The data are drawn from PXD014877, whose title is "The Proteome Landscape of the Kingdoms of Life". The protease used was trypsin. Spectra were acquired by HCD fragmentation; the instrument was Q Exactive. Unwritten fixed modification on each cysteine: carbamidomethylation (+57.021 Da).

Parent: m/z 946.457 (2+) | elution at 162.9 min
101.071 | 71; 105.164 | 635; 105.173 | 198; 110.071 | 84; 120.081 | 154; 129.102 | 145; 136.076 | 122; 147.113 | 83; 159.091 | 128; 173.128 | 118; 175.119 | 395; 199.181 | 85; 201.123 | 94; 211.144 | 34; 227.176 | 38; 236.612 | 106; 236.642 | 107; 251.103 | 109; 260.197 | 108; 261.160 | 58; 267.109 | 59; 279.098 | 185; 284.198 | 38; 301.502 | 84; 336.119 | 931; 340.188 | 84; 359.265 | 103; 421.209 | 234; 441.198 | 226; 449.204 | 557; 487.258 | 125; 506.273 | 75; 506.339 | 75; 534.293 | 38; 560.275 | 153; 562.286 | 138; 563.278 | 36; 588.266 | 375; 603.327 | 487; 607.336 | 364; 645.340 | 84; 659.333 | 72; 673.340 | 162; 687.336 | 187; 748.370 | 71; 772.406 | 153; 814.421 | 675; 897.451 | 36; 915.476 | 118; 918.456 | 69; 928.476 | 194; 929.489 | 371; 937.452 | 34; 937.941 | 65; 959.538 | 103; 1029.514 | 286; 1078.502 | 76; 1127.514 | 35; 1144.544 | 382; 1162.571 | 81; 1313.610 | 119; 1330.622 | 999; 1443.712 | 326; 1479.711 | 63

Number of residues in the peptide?
Peptide length = 16 residues.

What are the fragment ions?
[(120.081, "immonium F"), (136.076, "immonium Y"), (159.091, "immonium W"), (175.119, "y_1"), (199.181, "int LI-28"), (227.176, "int LI"), (251.103, "a_2"), (279.098, "b_2"), (284.198, "int GLI"), (336.119, "b_3"), (421.209, "a_4"), (449.204, "b_4"), (506.273, "y_4"), (534.293, "a_5"), (562.286, "b_5"), (603.327, "y_5"), (748.370, "b_6"), (814.421, "y_7"), (897.451, "y_8-18"), (915.476, "y_8"), (937.452, "precursor-18^2+"), (937.941, "precursor-17^2+"), (1029.514, "y_9"), (1078.502, "b_9"), (1127.514, "y_10-17"), (1144.544, "y_10"), (1313.610, "y_11-17"), (1330.622, "y_11"), (1443.712, "y_12")]

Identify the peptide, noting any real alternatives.
DYGLIWDNTPNPPSFR (good, 90%)